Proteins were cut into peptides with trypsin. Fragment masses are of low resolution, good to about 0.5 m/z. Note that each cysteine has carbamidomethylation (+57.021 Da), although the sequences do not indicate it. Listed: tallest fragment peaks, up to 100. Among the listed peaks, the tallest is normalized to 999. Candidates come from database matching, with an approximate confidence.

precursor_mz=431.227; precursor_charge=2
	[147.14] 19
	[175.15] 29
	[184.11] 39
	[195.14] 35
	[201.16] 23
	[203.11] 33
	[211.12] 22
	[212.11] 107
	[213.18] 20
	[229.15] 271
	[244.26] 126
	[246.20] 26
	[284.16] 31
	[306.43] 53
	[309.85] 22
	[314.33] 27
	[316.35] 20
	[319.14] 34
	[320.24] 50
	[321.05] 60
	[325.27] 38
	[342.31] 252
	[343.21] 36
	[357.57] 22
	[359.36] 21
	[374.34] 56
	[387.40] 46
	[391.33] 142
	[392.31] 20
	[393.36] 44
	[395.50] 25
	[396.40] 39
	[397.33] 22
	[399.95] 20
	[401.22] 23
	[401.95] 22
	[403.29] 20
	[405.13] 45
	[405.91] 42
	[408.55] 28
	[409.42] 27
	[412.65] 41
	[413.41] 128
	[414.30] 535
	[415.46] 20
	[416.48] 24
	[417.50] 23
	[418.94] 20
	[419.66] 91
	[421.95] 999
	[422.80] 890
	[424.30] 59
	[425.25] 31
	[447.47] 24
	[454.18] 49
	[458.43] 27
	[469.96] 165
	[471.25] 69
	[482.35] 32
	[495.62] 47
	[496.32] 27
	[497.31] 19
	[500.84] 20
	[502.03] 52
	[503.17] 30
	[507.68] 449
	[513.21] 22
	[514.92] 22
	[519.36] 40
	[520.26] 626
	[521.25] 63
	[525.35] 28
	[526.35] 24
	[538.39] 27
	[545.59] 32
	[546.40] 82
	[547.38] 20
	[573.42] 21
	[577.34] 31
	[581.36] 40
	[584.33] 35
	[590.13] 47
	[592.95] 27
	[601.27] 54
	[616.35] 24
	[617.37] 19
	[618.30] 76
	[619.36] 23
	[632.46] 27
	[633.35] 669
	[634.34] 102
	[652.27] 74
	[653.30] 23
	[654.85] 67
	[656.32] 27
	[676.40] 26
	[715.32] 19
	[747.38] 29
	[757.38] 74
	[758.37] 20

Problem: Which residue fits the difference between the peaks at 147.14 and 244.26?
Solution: The peaks are 97.12 apart, matching proline (P) with residue mass 97.05.

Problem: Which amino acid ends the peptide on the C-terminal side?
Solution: Lysine (K)

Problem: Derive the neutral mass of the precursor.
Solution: First m/z − 1.00728, then × 2: 860.439 Da.

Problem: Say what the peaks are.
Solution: 147.14 -> y1 +K | 244.26 -> y2 +P | 391.33 -> y3 +F | 520.26 -> y4 +E | 633.35 -> y5 +I | 229.15 -> b2 +NN | 342.31 -> b3 +I | 471.25 -> b4 +E | 618.30 -> b5 +F | 211.12 -> b2-H2O | 212.11 -> b2-NH3 | 325.27 -> b3-NH3 | 201.16 -> a2 | 421.95 -> p-H2O 2+ | 392.31 -> y3 isotope | 521.25 -> y4 isotope | 619.36 -> b5 isotope | 634.34 -> y5 isotope

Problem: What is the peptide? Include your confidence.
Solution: NNIEFPK
Chance of being right: 99%

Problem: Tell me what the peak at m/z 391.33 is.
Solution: m/z 391.33: y3, the last 3 residues (FPK), charge 1+.

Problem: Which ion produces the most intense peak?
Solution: The ion observed at m/z 421.95 is p-H2O 2+. It represents the whole peptide after loss of water.

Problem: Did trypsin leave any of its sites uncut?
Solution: No.

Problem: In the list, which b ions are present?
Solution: b2, b3, b4 and b5.